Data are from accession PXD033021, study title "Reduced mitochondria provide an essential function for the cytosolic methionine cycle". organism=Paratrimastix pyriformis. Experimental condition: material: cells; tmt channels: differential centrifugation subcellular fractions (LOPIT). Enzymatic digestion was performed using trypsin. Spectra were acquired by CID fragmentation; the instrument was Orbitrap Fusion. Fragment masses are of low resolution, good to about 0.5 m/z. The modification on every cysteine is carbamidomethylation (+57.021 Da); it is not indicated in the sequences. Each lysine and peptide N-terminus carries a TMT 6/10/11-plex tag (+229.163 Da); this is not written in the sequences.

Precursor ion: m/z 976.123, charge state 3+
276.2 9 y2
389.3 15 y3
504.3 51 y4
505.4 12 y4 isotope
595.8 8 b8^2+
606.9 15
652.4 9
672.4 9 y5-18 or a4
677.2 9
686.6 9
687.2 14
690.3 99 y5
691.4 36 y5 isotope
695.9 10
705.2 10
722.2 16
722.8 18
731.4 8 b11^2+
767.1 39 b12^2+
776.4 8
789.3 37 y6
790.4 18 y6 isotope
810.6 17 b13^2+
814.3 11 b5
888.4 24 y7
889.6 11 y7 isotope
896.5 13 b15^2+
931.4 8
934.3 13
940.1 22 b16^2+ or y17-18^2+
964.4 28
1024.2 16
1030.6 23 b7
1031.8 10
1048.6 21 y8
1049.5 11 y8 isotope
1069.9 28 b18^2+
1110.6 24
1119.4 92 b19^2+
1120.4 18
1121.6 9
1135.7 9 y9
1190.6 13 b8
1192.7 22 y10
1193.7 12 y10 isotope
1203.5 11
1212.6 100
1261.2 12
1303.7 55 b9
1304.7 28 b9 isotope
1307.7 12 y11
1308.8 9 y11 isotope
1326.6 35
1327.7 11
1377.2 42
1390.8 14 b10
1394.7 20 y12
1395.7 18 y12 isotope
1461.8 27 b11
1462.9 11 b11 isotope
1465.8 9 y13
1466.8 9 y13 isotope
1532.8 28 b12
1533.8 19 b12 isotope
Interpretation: INNENSECISAASDGSCVVWDLTR
Confidence: 99%
PTMs: only the fixed ones
Matched intensity: 67%
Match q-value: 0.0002
Protein match: Cilia- and flagella-associated protein 52 (PAPYR_7297, A0ABQ8UDE3)
Measured neutral mass: 2925.347 Da